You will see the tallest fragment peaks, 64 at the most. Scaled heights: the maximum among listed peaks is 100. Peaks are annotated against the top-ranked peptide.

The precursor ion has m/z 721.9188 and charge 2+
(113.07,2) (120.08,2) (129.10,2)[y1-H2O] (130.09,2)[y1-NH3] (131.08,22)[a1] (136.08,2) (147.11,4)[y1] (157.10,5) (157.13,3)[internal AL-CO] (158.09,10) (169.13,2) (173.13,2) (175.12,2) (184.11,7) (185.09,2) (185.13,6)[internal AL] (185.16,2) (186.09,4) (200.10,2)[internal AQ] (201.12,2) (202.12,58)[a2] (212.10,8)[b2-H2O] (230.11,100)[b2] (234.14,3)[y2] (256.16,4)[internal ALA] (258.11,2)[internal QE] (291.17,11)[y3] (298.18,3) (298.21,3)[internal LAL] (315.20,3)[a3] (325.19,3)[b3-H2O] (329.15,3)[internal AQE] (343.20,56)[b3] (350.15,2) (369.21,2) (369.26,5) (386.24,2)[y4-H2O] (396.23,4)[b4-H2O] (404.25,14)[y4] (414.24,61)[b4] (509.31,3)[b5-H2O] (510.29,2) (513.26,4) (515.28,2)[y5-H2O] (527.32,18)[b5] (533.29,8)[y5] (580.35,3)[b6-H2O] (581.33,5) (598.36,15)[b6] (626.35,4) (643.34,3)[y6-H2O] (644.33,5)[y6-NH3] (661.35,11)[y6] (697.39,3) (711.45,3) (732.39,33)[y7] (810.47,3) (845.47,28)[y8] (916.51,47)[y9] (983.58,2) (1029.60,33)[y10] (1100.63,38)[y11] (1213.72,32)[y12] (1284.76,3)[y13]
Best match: [Carbamidomethyl]-TALALAIAQELGSK - leaning, 75%; or anything else - doubtful, 25%

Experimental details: The sample was obtained from Homo sapiens. Proteins were subjected to digestion with trypsin. The instrument was Q Exactive, and the fragmentation method was HCD.